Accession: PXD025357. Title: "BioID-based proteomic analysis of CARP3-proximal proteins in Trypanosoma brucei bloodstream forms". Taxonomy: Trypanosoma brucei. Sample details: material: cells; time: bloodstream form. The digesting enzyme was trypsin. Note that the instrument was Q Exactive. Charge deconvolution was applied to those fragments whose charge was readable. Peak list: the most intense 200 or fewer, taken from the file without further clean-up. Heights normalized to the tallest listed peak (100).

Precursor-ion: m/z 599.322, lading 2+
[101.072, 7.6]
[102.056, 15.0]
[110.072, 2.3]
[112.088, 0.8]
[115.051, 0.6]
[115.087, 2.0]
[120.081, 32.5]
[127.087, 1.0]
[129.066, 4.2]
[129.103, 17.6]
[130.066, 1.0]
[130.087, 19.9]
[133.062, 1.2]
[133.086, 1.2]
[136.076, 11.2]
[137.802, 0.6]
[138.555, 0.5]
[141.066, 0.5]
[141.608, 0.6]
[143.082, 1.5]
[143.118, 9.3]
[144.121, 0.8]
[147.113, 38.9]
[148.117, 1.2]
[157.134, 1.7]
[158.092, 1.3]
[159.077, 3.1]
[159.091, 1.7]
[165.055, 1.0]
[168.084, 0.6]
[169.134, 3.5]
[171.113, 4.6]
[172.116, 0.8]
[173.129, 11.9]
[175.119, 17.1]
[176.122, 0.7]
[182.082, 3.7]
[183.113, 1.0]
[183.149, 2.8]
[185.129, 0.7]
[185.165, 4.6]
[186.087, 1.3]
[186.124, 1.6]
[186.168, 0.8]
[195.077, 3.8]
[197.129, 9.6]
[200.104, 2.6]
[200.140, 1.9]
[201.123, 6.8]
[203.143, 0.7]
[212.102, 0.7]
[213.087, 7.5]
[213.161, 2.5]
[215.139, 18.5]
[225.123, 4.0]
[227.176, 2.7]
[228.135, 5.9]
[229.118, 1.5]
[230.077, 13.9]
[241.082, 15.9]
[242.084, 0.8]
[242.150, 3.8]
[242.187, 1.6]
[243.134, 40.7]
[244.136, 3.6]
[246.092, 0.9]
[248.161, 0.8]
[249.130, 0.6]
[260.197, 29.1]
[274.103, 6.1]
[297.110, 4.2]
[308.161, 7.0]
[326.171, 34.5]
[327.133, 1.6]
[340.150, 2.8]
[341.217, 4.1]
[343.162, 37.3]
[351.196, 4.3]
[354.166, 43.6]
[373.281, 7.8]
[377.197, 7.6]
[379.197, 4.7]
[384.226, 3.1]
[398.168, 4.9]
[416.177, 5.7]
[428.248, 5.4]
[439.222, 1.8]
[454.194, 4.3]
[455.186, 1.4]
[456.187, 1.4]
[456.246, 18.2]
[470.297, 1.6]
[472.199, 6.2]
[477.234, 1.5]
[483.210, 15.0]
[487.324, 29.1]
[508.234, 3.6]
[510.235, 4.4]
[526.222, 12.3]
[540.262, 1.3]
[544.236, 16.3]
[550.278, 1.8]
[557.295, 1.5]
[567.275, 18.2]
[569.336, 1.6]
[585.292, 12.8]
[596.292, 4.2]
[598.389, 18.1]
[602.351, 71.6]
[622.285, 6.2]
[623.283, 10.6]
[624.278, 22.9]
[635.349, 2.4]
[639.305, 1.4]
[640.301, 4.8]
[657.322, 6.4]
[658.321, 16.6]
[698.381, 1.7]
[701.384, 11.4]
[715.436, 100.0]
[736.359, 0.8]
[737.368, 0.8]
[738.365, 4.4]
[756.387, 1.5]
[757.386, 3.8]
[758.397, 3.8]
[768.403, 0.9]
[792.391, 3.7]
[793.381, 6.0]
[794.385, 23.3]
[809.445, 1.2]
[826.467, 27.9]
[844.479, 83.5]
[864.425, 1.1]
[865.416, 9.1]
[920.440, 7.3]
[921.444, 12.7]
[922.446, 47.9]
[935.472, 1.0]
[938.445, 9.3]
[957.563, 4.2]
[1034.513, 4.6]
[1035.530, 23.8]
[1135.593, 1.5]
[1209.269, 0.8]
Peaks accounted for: 101.072 (immonium Q), 102.056 (immonium E), 129.103 (y1-18), 130.087 (y1-17), 147.113 (y1), 148.117 (y1 iso1), 200.140 (internal-NL-28), 201.123 (internal-LD-28), 213.087 (a2), 215.139 (internal-EI-28), 225.123 (internal-EI-18), 227.176 (internal-LL), 228.135 (internal-NL), 229.118 (internal-LD), 230.077 (internal-DN), 241.082 (b2), 242.084 (b2 iso1), 242.187 (y2-18), 243.134 (internal-EI), 244.136 (internal-EI iso1), 260.197 (y2), 326.171 (a3), 341.217 (internal-NLL), 343.162 (internal-LDN), 354.166 (b3), 373.281 (y3), 456.246 (internal-LDNL), 470.297 (y4-17), 483.210 (b4), 487.324 (y4), 596.292 (b5), 602.351 (y5), 715.436 (y6), 826.467 (y7-18), 844.479 (y7), 920.440 (b8-18), 938.445 (b8), 957.563 (y8), 1034.513 (b9-17)
Candidates, best first: {"[-17.0265]-QEIELDNLLK": 0.99}
Formula: C53H88N12O19 | Monoisotopic mass: 1196.6289 Da | Matched intensity: 57% | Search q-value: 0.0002 | Protein match: Ubiquitin carboxyl-terminal hydrolase, putative (Tb11.01.4060, Q382V7) | Taxon: Trypanosoma brucei | Observed mass: 1196.629 Da | Order not fixed by the main ion series: Q1-E2